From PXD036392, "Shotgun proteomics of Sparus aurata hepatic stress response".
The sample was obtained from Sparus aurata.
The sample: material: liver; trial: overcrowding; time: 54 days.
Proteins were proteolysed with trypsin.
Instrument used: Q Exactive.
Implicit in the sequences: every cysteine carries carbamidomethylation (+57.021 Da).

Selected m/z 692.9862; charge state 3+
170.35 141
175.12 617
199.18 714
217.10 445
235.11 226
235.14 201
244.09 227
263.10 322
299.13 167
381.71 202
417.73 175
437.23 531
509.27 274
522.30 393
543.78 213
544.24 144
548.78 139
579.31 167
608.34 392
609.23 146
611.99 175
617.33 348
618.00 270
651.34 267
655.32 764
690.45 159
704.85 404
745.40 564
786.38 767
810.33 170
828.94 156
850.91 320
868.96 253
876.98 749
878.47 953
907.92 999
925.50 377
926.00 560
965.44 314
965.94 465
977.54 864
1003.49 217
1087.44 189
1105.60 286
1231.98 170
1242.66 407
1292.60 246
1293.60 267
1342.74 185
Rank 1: FDGGEYVSMAGEFNELRR, probability 0.90
Mods: none | Elemental formula: C90H133N25O30S | Monoisotopic mass: 2075.9371 Da | Bonds covered: 8 of 17 | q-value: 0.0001
Peak annotations: 175.12 = y1; 417.73 = y6 2+; 655.32 = y11 2+; 704.85 = y12 2+; 786.38 = y13 2+; 850.91 = y14 2+; 907.92 = y16 2+; 965.44 = y17 2+; 263.10 = b2; 1003.49 = y8-NH3; 1292.60 = y11-NH3; 235.11 = a2; 244.09 = internal GGE; 965.94 = y17 2+ 13C; 1293.60 = y11-NH3 13C
Likely co-fragmented peptide: IIPPGSGIVHQVNLEYLAR (3+), giving 522.30 = y4; 651.34 = y5; 878.47 = y7; 977.54 = y8; 1105.60 = y9; 1242.66 = y10